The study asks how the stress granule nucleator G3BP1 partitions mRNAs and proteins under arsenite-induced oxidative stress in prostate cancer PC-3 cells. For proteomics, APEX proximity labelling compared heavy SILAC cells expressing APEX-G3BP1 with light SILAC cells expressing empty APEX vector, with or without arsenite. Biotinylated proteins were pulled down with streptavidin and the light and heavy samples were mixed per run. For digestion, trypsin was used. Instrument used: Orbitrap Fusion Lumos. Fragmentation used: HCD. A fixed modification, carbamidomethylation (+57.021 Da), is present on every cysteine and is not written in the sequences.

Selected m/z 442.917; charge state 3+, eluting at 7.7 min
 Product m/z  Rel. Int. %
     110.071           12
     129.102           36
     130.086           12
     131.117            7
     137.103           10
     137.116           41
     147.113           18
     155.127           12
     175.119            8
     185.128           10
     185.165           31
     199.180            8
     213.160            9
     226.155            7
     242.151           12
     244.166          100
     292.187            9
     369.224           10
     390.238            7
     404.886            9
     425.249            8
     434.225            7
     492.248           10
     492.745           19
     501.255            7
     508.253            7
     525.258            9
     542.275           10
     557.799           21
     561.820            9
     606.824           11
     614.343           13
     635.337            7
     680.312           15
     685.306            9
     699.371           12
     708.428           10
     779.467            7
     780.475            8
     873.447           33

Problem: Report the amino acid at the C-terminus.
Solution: Lysine, K.

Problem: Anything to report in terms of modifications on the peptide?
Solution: Modified: yes (a heavy SILAC label on K6 and a heavy SILAC label on K12).

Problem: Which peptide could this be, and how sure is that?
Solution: VLLQGK(+8)GDSEHK(+8) (99%)

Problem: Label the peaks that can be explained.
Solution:
y(1) +K(+8)	155.127
y(2) +H	292.187
y(4) +SE	508.253
y(6) +GD	680.312
y(8) +GK(+8)	873.447
y(9)^2 +Q	501.255
y(10)^2 +L	557.799
y(11)^2 +L	614.343
b(2) +VL	213.160
y(1)-H2O	137.116
y(9)-H2O^2	492.248
y(9)-NH3^2	492.745
a(2)	185.165
imm. H	110.071

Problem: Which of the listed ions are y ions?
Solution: y1, y2, y4, y6, y8, y9, y10 and y11.

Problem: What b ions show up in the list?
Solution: b2.

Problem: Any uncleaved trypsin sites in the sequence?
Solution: Missed cleavages: none.

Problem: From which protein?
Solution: Myosin-9 (MYH9, P35579), residues 1235 to 1246.